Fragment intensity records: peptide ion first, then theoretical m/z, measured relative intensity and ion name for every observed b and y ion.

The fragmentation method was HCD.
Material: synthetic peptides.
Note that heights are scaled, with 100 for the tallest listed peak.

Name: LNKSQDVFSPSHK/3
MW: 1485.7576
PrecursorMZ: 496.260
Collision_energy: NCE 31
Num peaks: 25
147.113 20 y1
228.134 11 b2
234.632 9 y4++
278.148 11 y5++
284.172 19 y2
343.677 27 b6++
351.682 8 y6++
356.229 3 b3
371.204 15 y3
393.211 6 b7++
401.216 3 y7++
443.261 5 b4
468.257 89 y4
555.289 74 y5
566.275 4 y10++
571.320 4 b5
630.323 22 y11++
686.347 66 b6
687.344 50 y12++
702.357 100 y6
785.415 26 b7
801.425 9 y7
916.452 9 y8
1044.511 4 y9
1131.543 10 y10

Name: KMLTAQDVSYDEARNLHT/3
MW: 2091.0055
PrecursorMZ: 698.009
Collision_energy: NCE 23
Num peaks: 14
120.066 38 y1
257.124 24 y2
260.143 18 b2
420.720 18 y7++
545.312 15 b5
652.815 21 y11++
774.358 14 y13++
788.397 20 b7
809.876 28 y14++
860.400 49 y15++
861.909 18 b15++
916.942 86 y16++
918.451 93 b16++
982.463 100 y17++

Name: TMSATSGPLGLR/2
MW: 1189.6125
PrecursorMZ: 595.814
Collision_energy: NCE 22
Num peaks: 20
175.119 4 y1
233.095 44 b2
288.203 1 y2
320.127 16 b3
345.224 7 y3
391.165 14 b4
400.735 3 y8++
436.253 1 y9++
479.769 9 y10++
492.212 11 b5
545.290 10 y11++
555.361 10 y5
579.244 4 b6
612.383 33 y6
636.266 1 b7
699.415 46 y7
800.462 79 y8
846.403 1 b9
871.500 19 y9
958.532 100 y10

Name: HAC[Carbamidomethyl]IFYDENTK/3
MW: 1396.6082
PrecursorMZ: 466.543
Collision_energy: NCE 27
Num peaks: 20
147.113 3 y1
185.071 1 b3++
209.103 11 b2
241.613 1 b4++
246.127 1 y4++
248.160 6 y2
303.640 1 y5++
315.147 2 b5++
362.203 8 y3
369.134 29 b3
385.172 8 y6++
458.706 2 y7++
482.218 100 b4
491.246 20 y4
606.273 61 y5
629.286 31 b5
769.336 82 y6
792.350 1 b6
907.377 1 b7
916.405 9 y7

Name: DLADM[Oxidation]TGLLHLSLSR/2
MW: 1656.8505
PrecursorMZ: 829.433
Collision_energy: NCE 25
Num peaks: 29
175.119 19 y1
229.118 26 b2
262.151 19 y2
300.155 7 b3
375.235 19 y3
415.182 17 b4
462.267 59 y4
562.218 7 b5
575.351 37 y5
622.345 54 y11++
663.265 9 b6
679.858 62 y12++
712.410 77 y6
715.377 100 y13++
720.287 7 b7
771.919 38 y14++
825.494 57 y7
833.371 18 b8
938.578 18 y8
946.455 12 b9
995.600 50 y9
1083.514 24 b10
1096.647 33 y10
1196.598 21 b11
1243.683 10 y11
1283.630 9 b12
1358.710 18 y12
1396.714 10 b13
1483.746 8 b14

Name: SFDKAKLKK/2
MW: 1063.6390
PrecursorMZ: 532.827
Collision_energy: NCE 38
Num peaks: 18
147.113 100 y1
235.108 39 b2
275.208 42 y2
350.135 23 b3
358.263 10 y6++
388.292 25 y3
415.777 19 y7++
459.774 9 b8++
478.230 9 b4
489.311 17 y8++
516.387 17 y4
549.267 40 b5
587.424 51 y5
677.362 15 b6
715.519 37 y6
790.446 32 b7
830.546 72 y7
918.541 11 b8

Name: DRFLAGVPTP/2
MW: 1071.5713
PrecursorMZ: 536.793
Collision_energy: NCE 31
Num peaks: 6
116.071 40 y1
217.118 3 y2
314.171 13 y3
660.346 22 b6
759.415 100 b7
957.515 28 b9

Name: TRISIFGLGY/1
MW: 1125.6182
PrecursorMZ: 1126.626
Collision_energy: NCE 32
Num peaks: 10
239.103 41 y2
258.156 62 b2
371.240 43 b3
458.272 38 b4
556.277 84 y5
571.356 66 b5
718.425 48 b6
775.446 41 b7
888.530 56 b8
945.552 100 b9

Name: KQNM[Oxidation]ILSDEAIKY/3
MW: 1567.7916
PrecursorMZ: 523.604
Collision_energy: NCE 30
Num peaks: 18
182.081 100 y1
259.623 14 b4++
310.176 23 y2
316.165 3 b5++
371.204 4 b3
416.223 9 b7++
423.260 7 y3
473.737 3 b8++
494.297 8 y4
518.239 41 b4
623.340 13 y5
631.323 49 b5
720.856 11 y12++
738.367 10 y6
744.407 11 b6
825.399 33 y7
938.483 8 y8
1146.546 4 b10

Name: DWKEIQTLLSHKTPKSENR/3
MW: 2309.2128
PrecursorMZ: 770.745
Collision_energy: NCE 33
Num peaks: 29
175.119 44 y1
289.162 32 y2
302.114 23 b2
365.696 5 y6++
416.220 8 y7++
418.204 4 y3
430.208 9 b3
480.267 4 y8++
505.237 10 y4
548.797 13 y9++
559.251 41 b4
592.313 18 y10++
633.331 7 y5
648.855 18 y11++
672.335 9 b5
705.397 15 y12++
730.384 100 y6
740.401 8 b12++
755.920 28 y13++
819.950 34 y14++
831.432 80 y7
876.492 49 y15++
941.013 78 y16++
959.527 32 y8
1005.061 29 y17++
1011.536 5 b17++
1096.586 18 y9
1183.618 20 y10
1296.702 7 y11

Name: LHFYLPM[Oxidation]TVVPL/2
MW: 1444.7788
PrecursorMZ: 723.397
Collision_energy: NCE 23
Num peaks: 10
229.155 100 y2
328.223 8 y3
510.255 6 b8++
559.789 10 b9++
609.323 13 b10++
674.366 10 b5
772.427 4 y7
1019.502 3 b8
1118.570 18 b9
1217.639 81 b10

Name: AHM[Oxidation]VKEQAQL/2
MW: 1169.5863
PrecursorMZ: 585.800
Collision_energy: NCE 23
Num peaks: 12
209.103 54 b2
260.160 11 y2
356.139 13 b3
455.207 10 b4
456.224 10 b8++
520.253 100 b9++
550.282 19 y9++
716.394 14 y6
815.462 18 y7
840.403 13 b7
911.440 25 b8
962.498 67 y8

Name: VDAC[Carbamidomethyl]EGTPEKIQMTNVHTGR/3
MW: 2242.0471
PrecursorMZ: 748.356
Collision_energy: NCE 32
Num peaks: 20
215.103 57 b2
235.627 12 y4++
286.140 22 b3
333.188 22 y3
470.247 34 y4
642.846 18 y11++
683.358 24 y6
707.367 12 y12++
730.331 42 b13++
755.893 100 y13++
784.406 26 y7
806.417 15 y14++
834.928 42 y15++
899.449 35 y16++
915.447 38 y8
979.465 17 y17++
1014.983 14 y18++
1043.505 62 y9
1072.497 37 y19++
1156.589 21 y10